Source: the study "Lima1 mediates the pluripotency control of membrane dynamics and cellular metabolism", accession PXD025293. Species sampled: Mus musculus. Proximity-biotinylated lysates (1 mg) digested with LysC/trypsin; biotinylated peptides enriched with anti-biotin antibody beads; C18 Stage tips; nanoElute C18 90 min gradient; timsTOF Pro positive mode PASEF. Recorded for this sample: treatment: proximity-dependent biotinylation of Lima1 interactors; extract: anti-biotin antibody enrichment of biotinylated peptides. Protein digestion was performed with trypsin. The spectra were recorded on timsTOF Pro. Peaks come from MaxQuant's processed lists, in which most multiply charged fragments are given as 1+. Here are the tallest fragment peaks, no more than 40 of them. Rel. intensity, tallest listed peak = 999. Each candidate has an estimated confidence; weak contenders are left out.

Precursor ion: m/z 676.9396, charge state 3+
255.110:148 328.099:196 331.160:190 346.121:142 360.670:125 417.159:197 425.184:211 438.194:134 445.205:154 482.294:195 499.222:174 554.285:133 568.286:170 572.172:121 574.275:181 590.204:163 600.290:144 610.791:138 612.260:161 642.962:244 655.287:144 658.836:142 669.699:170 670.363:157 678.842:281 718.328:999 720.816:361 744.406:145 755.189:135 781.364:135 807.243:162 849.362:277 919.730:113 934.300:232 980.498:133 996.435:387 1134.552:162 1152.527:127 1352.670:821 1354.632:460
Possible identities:
1) C[+57.0215]PSDEC[+57.0215]GAGVFMGSHFDR - 90%
Mods: carbamidomethylation on C1 and carbamidomethylation on C6; Formula: C83H121N25O29S3; Calculated monoisotopic mass: 2027.7924 Da; Mass error: +2.2 ppm; Intensity explained: 35%; From protein: Ubiquitin-ribosomal protein eS31 fusion protein (Rps27a, P62983); Location: 121-138; Protein's organism: Mus musculus; Peptide ends: one end was not made by the enzyme
Fragment ions: y6 = 718.33; y8 = 996.44; y13 2+ = 720.82; y7 = 849.36; b9 = 934.30; y7 2+ = 425.18; y5 2+ = 331.16; y4 = 574.28; int. C[+57.0215]GAG = 346.12; y10 = 1152.53